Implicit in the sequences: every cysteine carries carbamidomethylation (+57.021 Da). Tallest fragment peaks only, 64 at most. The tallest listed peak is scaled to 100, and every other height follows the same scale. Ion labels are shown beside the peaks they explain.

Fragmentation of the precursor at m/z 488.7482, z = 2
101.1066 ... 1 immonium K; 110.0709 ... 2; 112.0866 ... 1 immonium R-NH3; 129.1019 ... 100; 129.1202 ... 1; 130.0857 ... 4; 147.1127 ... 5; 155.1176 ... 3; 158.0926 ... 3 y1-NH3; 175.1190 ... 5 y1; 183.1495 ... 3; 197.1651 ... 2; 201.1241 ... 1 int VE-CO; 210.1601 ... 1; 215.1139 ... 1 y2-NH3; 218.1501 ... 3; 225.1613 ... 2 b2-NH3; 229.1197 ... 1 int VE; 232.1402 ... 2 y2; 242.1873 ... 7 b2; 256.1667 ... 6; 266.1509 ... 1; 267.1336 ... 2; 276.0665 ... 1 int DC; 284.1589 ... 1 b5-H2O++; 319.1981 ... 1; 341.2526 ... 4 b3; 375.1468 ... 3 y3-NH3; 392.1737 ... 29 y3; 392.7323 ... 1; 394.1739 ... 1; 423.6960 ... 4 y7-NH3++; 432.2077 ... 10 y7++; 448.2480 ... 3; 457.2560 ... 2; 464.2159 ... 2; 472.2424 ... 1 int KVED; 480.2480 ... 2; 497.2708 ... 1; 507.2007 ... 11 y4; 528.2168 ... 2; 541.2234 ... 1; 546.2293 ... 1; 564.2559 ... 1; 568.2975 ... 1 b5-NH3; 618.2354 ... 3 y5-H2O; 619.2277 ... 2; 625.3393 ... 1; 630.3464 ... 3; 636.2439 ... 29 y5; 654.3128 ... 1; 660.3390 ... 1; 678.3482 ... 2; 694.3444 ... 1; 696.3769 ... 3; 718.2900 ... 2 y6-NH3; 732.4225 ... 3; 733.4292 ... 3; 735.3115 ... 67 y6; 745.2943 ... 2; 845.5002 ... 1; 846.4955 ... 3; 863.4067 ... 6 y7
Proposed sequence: IKVEDCGR
Confidence in the match: firm
Chemical formula: C39H69N13O14S
Precursor mass error: +1.1 ppm
Intensity explained: 52%
Source protein: DOMON domain-containing protein FRRS1L (Frrs1l, B1AXV0)
Protein positions: 95-102
Organism: Mus musculus
Measured neutral mass: 975.482 Da
Residues whose order the peaks leave open: none

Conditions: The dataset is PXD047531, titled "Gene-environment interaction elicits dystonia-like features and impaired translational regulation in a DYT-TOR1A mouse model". In terms of species, the sample is from Mus musculus. Experimental condition: material: cerebral cortex; treatment: naive (no nerve injury); fraction: 5. The protease used was trypsin. Spectra were recorded on Orbitrap Fusion using HCD fragmentation.